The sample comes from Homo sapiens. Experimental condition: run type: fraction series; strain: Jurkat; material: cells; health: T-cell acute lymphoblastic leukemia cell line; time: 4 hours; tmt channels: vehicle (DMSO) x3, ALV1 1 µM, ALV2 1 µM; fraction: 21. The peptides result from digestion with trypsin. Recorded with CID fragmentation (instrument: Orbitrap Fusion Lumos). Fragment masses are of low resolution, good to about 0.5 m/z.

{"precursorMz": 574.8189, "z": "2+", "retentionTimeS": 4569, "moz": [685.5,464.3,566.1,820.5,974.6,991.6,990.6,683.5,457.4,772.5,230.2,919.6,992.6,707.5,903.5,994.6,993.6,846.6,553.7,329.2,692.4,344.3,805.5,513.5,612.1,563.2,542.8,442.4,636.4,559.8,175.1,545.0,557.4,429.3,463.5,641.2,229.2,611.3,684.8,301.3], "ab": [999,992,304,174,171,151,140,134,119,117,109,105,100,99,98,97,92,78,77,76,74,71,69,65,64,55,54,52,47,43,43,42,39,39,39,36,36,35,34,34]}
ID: [+229.1629]-NLLDSMAR [almost certain, 99%]
PTMs: a TMT 6/10/11-plex tag on the N-terminus
Molecular formula: C45[13C]4H86N13[15N]O15S
Theoretical neutral mass: 1147.6222 Da
Mass error: +0.9 ppm
Share of listed intensity explained: 60%
Protein: F-box/LRR-repeat protein 18 (FBXL18, Q96ME1)
Location: 281-288
Species: Homo sapiens
Fragment ions: 175.1: y1 | 229.2: y2-NH3 | 344.3: b1 | 429.3: a2 | 457.4: b2 | 464.3: y4 | 566.1: prec-H2O²⁺ | 685.5: b4 | 692.4: y6 | 772.5: b5 | 805.5: y7 | 903.5: b6 | 974.6: b7